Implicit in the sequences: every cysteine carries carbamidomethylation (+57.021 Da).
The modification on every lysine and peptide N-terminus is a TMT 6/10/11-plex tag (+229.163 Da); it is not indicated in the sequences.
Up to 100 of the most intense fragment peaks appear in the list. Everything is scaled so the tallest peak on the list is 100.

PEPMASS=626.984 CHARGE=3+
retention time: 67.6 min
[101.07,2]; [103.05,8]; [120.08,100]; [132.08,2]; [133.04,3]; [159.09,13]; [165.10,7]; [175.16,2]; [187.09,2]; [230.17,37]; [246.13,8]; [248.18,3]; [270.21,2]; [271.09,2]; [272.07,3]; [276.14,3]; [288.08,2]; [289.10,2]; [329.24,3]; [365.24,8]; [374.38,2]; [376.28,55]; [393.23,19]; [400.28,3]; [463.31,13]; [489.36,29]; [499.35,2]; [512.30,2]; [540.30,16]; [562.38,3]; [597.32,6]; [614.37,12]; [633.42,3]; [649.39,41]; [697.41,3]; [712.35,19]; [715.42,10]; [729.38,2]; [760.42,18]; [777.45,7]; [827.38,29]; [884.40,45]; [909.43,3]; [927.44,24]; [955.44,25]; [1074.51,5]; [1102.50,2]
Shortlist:
- YFGDDGAFQCLK - high
Modifications: only the fixed ones; Elemental formula: C80[13C]8H129N17[15N]2O24S; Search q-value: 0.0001; Measured neutral mass: 1877.930 Da; Order not shown by the fragments: none
What each peak is: 376.28 y1, 489.36 y2, 649.39 y3, 777.45 y4, 393.23 b1, 540.30 b2, 597.32 b3, 712.35 b4, 827.38 b5, 884.40 b6, 955.44 b7, 1102.50 b8, 760.42 y4-NH3, 365.24 a1, 512.30 a2, 927.44 a7, 1074.51 a8, 276.14 internal-FQ, 288.08 internal-GDD, 289.10 internal-QC, 101.07 immonium Q, 120.08 immonium F, 133.04 immonium C(cam), 230.17 cleaved tag
Further peaks fit a co-eluting peptide: VAVDTWEDVAVSK (3+, m/z 626.35): 400.28 b2, 463.31 y2, 499.35 b3, 562.38 y3, 614.37 b4, 633.42 y4, 715.42 b5

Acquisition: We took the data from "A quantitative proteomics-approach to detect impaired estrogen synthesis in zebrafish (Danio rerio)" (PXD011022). The biological source of the sample is Danio rerio. The sample: material: liver; time: 21 days exposure. Protein cleavage by trypsin. Acquisition was done on Q Exactive.